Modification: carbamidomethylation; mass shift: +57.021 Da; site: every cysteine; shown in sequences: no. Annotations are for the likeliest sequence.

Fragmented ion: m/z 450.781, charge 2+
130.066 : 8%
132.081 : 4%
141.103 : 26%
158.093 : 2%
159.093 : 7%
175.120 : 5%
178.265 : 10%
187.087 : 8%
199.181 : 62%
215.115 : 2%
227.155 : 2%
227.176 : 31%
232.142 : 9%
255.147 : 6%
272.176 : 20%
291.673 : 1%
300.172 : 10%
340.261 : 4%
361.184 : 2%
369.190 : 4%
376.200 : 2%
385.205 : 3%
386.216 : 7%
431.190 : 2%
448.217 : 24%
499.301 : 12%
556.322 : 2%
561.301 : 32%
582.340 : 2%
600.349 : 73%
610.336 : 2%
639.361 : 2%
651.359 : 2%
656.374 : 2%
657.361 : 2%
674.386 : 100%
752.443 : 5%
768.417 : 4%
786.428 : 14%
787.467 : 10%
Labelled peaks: y1-NH3 at 158.093; y1 at 175.120; a2 at 199.181; y2-NH3 at 215.115; b2 at 227.176; y2 at 232.142; b3 at 340.261; y3 at 361.184; y4-NH3 at 431.190; y4 at 448.217; y5 at 561.301; y6-H2O at 656.374; y6-NH3 at 657.361; y6 at 674.386; y7 at 787.467
Assignment: IILLSEGR - confident, 99%
Share of listed intensity explained: 55% | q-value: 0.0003 | Protein match: Adenosylhomocysteinase (ahcY, Q2KE72) | Residues: 370-377 | Observed mass: 899.547 Da | Residues the ladder does not order: none
Another precursor seems to contribute: LWTINPR [z=2] - b2 at 300.172; y3 at 386.216; y4 at 499.301; y5 at 600.349; y6 at 786.428

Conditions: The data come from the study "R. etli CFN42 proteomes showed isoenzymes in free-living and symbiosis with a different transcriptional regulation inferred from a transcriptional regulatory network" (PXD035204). The sample derives from Rhizobium etli CFN 42. Experimental condition: strain: CFN42; material: bacteroids from root nodules; setting: symbiosis with Phaseolus vulgaris; time: 18 days post-inoculation. The peptides result from digestion with trypsin. MS2 spectra: HCD, acquired on LTQ.